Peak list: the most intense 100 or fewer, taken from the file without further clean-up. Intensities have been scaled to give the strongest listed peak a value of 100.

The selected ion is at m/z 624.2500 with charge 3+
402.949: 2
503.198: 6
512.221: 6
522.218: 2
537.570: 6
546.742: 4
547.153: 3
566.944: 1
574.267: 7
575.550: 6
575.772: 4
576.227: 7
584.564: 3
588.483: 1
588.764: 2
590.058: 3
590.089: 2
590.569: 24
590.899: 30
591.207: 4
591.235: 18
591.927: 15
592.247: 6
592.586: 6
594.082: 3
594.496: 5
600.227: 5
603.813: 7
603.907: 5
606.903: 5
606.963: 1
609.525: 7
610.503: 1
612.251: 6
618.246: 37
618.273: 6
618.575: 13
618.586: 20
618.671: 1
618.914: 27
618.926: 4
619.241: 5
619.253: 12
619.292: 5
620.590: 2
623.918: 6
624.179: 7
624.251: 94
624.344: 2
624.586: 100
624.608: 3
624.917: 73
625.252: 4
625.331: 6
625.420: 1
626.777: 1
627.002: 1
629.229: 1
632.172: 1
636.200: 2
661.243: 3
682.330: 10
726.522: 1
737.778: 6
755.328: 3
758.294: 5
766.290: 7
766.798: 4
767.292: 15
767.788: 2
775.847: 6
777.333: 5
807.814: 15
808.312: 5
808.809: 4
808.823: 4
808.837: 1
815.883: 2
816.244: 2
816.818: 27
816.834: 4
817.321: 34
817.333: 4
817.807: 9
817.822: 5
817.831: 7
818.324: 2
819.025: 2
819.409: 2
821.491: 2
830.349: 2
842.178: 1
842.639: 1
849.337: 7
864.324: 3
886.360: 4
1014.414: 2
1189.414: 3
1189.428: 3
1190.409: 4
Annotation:
y4-H2O	503.198
y14^3	590.569
y14^3 13C	590.899
y14^3 13C2	591.235
y5	592.247
parent-H2O^3	618.246
parent-H2O^3 13C	618.575
parent-H2O^3 13C	618.586
parent-H2O^3 13C2	618.914
parent-H2O^3 13C3	619.253
parent^3	624.251
parent^3 13C	624.586
parent^3 13C2	624.917
parent^3 13C3	625.252
b6	682.330
y11^2	737.778
y12^2	766.290
y12^2 13C	766.798
y13-H2O^2	807.814
y13-H2O^2 13C	808.312
y13-H2O^2 13C2	808.809
y13^2	816.818
y13^2 13C	817.321
y13^2 13C2	817.822
y13^2 13C3	818.324
y7	849.337
y9	1189.414
y9 13C	1190.409
Suggested sequence: THTGERPY(+79.97)PC(+57.02)AEC(+57.02)GR, probability 90%
Mods: phosphorylation on Y8, carbamidomethylation on C10 and carbamidomethylation on C13 | Explained intensity: 68% | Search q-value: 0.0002 | Protein match: Zinc finger protein 771 (ZNF771, Q7L3S4) | Residues: 252-266 | Species: Homo sapiens

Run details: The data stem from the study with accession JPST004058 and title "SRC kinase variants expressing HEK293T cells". The sample was sourced from Homo sapiens. Conditions of this sample: strain: HEK293T; material: cell lysate; extract: TiO2 phosphopeptide enrichment. Digestion: trypsin.